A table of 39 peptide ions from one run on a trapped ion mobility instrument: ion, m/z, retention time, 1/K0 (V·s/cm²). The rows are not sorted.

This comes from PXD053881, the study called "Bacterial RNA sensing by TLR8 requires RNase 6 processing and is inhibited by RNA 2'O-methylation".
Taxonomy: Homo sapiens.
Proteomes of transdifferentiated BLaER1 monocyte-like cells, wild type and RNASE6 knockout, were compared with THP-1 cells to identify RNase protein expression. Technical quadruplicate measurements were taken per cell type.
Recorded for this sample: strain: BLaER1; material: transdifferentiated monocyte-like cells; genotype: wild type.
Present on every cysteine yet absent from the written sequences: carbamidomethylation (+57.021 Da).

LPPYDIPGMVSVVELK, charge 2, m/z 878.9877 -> 1/K0 1.105, RT 86.2 min
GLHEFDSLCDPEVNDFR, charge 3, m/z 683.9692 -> 1/K0 0.859, RT 65.5 min
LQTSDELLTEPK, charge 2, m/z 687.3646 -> 1/K0 1.004, RT 41.2 min
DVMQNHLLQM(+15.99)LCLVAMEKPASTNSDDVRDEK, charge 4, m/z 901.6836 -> 1/K0 1.068, RT 78.0 min
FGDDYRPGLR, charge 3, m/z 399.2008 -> 1/K0 0.732, RT 26.9 min
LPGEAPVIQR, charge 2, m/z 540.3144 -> 1/K0 0.866, RT 31.7 min
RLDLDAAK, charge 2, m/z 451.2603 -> 1/K0 0.830, RT 12.8 min
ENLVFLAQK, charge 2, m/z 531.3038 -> 1/K0 0.850, RT 53.0 min
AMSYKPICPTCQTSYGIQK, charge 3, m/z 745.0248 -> 1/K0 0.892, RT 42.8 min
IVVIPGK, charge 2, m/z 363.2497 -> 1/K0 0.713, RT 26.5 min
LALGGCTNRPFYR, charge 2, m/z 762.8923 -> 1/K0 1.057, RT 38.7 min
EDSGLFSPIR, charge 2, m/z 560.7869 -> 1/K0 0.870, RT 53.7 min
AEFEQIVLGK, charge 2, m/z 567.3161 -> 1/K0 0.885, RT 60.1 min
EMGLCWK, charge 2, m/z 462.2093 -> 1/K0 0.778, RT 44.4 min
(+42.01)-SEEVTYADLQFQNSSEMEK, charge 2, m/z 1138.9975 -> 1/K0 1.273, RT 75.2 min
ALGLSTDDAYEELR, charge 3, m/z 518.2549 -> 1/K0 0.790, RT 24.1 min
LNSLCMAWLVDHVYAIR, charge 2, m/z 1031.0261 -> 1/K0 1.274, RT 87.1 min
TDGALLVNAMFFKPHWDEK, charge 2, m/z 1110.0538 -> 1/K0 1.320, RT 79.9 min
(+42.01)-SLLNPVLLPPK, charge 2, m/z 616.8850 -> 1/K0 0.961, RT 87.1 min
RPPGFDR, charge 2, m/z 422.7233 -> 1/K0 0.753, RT 7.5 min
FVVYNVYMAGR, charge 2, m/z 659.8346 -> 1/K0 0.944, RT 64.5 min
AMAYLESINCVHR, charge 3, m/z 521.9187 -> 1/K0 0.822, RT 47.9 min
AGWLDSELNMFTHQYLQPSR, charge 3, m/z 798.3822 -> 1/K0 0.917, RT 88.0 min
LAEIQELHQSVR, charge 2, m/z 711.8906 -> 1/K0 1.039, RT 32.1 min
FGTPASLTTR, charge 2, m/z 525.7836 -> 1/K0 0.835, RT 32.0 min
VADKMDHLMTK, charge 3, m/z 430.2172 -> 1/K0 0.731, RT 13.6 min
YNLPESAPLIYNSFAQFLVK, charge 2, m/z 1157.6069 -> 1/K0 1.287, RT 93.7 min
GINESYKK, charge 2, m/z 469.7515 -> 1/K0 0.807, RT 4.5 min
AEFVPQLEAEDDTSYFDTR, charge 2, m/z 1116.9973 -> 1/K0 1.283, RT 76.1 min
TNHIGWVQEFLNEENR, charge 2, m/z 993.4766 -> 1/K0 1.144, RT 73.8 min
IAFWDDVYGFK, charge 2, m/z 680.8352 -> 1/K0 0.962, RT 83.6 min
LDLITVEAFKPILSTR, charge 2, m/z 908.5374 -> 1/K0 1.204, RT 84.9 min
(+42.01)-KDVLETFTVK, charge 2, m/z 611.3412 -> 1/K0 0.910, RT 58.8 min
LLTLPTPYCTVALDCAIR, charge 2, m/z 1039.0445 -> 1/K0 1.182, RT 84.9 min
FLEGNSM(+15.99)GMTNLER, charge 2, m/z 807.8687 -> 1/K0 1.020, RT 45.6 min
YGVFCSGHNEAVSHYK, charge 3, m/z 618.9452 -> 1/K0 0.879, RT 23.2 min
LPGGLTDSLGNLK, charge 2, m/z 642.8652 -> 1/K0 0.957, RT 63.7 min
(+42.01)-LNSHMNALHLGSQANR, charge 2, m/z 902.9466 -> 1/K0 1.124, RT 36.5 min
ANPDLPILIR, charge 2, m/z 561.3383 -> 1/K0 0.885, RT 67.4 min